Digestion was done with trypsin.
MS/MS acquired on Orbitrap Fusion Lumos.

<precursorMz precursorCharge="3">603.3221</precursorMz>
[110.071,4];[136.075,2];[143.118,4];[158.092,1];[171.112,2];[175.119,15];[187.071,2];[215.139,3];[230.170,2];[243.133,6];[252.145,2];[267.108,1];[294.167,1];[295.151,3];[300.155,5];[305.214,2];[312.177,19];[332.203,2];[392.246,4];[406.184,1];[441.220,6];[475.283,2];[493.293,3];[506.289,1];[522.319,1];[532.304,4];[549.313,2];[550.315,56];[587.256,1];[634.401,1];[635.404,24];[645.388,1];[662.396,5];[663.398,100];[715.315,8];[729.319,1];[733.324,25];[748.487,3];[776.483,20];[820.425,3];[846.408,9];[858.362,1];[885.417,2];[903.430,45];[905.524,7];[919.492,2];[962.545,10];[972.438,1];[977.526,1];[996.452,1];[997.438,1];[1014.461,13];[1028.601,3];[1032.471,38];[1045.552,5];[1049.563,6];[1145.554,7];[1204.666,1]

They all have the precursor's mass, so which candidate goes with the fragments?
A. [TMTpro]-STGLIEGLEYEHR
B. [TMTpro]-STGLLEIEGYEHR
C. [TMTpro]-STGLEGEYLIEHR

(A)
Matched b and y fragment ions: 16 for A, 13 for B and 8 for C.

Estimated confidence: 99%
Ion assignments: 110.07 immonium H; 136.08 immonium Y; 143.12 GL-CO internal; 158.09 y1-NH3; 171.11 GL internal; 175.12 y1; 187.07 EG internal; 215.14 IE-CO internal; 243.13 IE internal; 267.11 EH internal; 294.17 y2-H2O; 295.15 y2-NH3; 300.16 IEG internal; 305.21 intact tag; 312.18 y2; 392.25 b1; 441.22 y3; 475.28 b2-H2O; 493.29 b2; 522.32 a3; 532.30 b3-H2O; 550.32 b3; 587.26 y4-NH3; 635.40 a4; 645.39 b4-H2O; 663.40 b4; 715.32 y5-H2O; 733.32 y5; 748.49 a5; 776.48 b5; 846.41 y6; 885.42 y7-H2O; 903.43 y7; 905.52 b6; 962.55 b7; 1014.46 y8-H2O; 1032.47 y8; 1145.55 y9; 1204.67 b9